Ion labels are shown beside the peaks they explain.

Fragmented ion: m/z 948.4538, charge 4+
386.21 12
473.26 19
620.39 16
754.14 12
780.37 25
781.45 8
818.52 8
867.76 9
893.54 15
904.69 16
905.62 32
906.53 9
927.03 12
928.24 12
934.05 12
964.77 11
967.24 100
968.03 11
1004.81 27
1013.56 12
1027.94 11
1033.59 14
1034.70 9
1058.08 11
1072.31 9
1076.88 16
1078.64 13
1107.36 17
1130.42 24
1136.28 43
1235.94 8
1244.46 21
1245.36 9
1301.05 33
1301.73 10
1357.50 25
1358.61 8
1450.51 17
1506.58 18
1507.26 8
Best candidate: no peptide assigned
Observed mass: 3789.786 Da

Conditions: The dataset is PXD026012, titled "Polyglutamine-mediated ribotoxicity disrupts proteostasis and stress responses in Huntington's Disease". Species listed for the study: Homo sapiens and Mus musculus. The proteins underwent trypsin digestion. Expect fragment mass errors of up to 0.5 m/z.